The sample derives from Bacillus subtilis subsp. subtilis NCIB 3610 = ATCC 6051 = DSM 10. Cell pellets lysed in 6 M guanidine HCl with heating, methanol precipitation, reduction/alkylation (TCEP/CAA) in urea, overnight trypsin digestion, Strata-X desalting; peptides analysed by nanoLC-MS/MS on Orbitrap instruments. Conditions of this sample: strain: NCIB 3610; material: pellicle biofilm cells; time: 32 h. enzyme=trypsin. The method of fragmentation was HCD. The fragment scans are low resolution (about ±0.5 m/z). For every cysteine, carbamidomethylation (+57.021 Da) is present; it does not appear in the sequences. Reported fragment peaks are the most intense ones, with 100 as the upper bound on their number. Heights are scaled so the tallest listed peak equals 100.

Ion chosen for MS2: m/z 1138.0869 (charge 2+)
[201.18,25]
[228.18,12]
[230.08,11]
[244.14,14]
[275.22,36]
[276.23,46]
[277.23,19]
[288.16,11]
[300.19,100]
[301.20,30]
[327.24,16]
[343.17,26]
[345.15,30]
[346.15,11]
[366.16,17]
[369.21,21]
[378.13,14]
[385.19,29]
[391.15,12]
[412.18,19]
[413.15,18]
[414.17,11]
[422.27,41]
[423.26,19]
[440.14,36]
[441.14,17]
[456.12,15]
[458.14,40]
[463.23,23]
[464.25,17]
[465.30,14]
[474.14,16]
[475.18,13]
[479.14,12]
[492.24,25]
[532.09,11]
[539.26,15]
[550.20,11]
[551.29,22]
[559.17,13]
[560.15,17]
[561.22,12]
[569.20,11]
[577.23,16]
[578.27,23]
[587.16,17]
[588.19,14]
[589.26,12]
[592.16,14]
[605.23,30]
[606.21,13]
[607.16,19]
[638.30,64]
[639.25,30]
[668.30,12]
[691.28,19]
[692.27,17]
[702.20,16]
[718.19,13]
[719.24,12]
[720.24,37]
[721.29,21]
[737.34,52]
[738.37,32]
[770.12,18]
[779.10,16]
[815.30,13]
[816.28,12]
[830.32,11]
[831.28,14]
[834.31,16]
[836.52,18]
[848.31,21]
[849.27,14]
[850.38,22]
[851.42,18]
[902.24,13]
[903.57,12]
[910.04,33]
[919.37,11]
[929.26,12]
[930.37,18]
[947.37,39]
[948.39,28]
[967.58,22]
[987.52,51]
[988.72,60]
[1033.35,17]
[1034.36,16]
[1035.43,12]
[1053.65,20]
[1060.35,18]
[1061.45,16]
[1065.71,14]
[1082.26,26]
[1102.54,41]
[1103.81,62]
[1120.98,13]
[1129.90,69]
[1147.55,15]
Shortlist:
  LGGDDFDQVIIDHLVSEFKK, secure
Calculated monoisotopic mass: 2274.1532 Da | Error: +2.7 ppm | Protein match: Chaperone protein DnaK (dnaK, P17820) | Protein positions: 197-216 | Measured neutral mass: 2274.159 Da | Residues the ladder does not order: L1-G3
Annotated peaks: 228.18: b3, 275.22: y2, 343.17: b4, 422.27: y3, 440.14: b5-18, 458.14: b5, 551.29: y4, 577.23: a6, 587.16: b6-18, 605.23: b6, 606.21: b6 13C, 638.30: y5, 639.25: y5 13C, 702.20: b7-18, 720.24: b7, 721.29: b7 13C, 737.34: y6, 738.37: y6 13C, 830.32: b8-18, 831.28: b8-17, 848.31: b8, 849.27: b8 13C, 850.38: y7, 919.37: a9, 930.37: b9-17, 947.37: b9, 948.39: b9 13C, 987.52: y8, 1102.54: y9